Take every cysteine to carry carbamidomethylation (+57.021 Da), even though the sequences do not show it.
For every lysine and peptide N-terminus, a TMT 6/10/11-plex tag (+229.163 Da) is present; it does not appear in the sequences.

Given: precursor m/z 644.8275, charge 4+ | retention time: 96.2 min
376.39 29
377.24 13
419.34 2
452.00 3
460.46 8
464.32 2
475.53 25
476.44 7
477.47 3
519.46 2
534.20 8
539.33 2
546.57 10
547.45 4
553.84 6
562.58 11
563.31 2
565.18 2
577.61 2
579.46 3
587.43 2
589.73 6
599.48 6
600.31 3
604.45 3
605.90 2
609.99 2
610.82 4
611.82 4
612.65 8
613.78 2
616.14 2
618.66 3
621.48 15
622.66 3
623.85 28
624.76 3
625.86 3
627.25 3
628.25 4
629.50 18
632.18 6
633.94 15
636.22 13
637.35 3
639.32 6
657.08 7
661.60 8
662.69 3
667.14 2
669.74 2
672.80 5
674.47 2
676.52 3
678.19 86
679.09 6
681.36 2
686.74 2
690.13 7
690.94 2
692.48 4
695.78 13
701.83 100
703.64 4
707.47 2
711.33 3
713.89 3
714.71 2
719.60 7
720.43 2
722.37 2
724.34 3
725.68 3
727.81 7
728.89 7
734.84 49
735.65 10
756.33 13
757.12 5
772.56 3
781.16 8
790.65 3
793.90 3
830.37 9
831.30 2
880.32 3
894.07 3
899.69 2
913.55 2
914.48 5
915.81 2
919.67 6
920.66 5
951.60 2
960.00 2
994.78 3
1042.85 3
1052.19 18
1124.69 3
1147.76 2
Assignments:
y1 376.39
y2 475.53
a3 519.46
y3 546.57
b8²⁺ 562.58
y4 661.60
y4 iso1 662.69
b4 676.52
y11²⁺ 678.19
y13²⁺ 756.33
b5-H2O 772.56
b5 790.65
b6 919.67
b6 iso1 920.66
y19²⁺ 1124.69
Putative peptide: VM(+15.99)AENEFGVGVPTETSDAVK plus a sodium ion in place of a proton (+21.982 Da), site not determined (confidence 90%)
Protein match: Titin (Ttn, A2ASS6)

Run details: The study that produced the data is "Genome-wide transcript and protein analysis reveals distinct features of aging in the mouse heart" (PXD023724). Species: Mus musculus. Sample details: strain: Diversity Outbred; material: heart; mixed in run: 10 mice of ages 6, 12 and 18 months, both sexes. Protease for the digest: trypsin. Precursors were fragmented using CID; instrument: Orbitrap Fusion. Fragment masses are of low resolution, good to about 0.5 m/z.